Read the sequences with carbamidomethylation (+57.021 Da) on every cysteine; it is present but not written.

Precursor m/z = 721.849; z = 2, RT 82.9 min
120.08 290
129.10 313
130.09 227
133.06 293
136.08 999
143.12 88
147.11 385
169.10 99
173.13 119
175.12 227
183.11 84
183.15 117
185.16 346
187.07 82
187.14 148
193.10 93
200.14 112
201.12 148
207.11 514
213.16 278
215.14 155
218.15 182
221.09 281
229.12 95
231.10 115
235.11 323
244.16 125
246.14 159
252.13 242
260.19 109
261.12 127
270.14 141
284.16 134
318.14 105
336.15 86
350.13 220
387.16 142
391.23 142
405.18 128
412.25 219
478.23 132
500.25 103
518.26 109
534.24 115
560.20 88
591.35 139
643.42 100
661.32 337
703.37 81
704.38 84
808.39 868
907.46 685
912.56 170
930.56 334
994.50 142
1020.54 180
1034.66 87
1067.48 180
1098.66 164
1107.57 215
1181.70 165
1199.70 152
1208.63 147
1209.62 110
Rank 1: YGEVNNDFIMLK
Confidence: good, 85%
PTMs: none
Elemental formula: C65H99N15O20S
Theoretical neutral mass: 1441.6912 Da
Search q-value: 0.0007
Source protein: Large ribosomal subunit protein uL3-like (Rpl3l, E9PWZ3)
Location: 323-334
Precursor neutral mass: 1441.683 Da
Residues whose order the peaks leave open: Y1-G2, N5-I9
Fragment annotation:
| m/z | ion |
|---|---|
| 120.08 | Imm-F |
| 129.10 | y1-H2O |
| 130.09 | y1-NH3 |
| 136.08 | Imm-Y |
| 147.11 | y1 |
| 193.10 | a2 |
| 221.09 | b2 |
| 260.19 | y2 |
| 350.13 | b3 |
| 391.23 | y3 |
| 994.50 | y8 |

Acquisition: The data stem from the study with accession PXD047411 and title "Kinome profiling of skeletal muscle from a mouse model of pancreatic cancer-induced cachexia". The analysed material came from Mus musculus. Conditions of this sample: strain: C57BL/6J; material: quadriceps muscle; extract: multiplexed kinase inhibitor bead enrichment. The digesting enzyme was trypsin. Fragmentation was carried out by HCD, with Q Exactive HF as the instrument.